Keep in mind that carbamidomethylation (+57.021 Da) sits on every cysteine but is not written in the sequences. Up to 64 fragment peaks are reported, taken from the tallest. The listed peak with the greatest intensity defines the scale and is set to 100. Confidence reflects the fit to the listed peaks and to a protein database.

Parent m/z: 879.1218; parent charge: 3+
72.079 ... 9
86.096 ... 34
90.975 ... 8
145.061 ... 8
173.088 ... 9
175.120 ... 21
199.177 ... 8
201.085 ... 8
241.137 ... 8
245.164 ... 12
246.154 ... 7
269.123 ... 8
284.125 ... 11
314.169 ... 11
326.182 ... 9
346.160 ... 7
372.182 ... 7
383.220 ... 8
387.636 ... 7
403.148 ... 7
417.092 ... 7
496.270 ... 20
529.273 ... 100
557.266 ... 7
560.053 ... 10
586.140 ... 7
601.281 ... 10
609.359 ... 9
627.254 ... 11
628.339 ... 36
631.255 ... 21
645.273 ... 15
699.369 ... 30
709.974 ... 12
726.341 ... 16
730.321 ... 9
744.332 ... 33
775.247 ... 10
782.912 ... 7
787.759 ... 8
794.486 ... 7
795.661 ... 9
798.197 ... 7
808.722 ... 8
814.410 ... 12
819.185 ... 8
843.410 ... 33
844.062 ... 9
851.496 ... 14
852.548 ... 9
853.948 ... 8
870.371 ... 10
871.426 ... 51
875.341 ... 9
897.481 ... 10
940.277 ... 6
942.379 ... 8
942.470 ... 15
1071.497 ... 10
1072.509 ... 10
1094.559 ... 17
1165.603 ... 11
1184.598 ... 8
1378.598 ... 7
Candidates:
1. EISADEVVPGDIIILEAGDAVPADAR (prob. 99%)
Modified residues: none
Share of listed intensity explained: 56%
Bonds covered: 13 of 25
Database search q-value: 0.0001
Precursor neutral mass: 2634.344 Da
Order not fixed by the main ion series: E1-E6, P9-I14, P22-D24
Explained peaks:
72.08: immonium V
86.10: immonium L/I
175.12: y1
246.15: y2
284.13: int(PAD)
314.17: int(LEA)
403.15: int(SADE)
529.27: y5
609.36: int(PGDIII)
627.25: b6-H2O
628.34: y6
645.27: b6
699.37: y7
726.34: b7-H2O
744.33: b7
814.41: y8
843.41: b8
871.43: y9
942.47: y10
1071.50: y11
1072.51: y11 M+1
1184.60: y12

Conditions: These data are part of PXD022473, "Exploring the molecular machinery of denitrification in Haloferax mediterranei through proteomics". Species: Haloferax mediterranei ATCC 33500. Sample conditions: strain: R-4 (ATCC 33500); material: membrane fraction (detergent micelles); genotype: wild type; treatment: anaerobic with 50 mM nitrate (denitrifying); time: 6 days anaerobic incubation; medium: 20% salt water with 0.5% yeast extract; extract: Triton X-100 solubilised membrane proteins; method: reversed-phase peptide LC, positive ESI QTOF, Auto MS/MS. Proteolysis: trypsin. Method used for fragmentation: CID.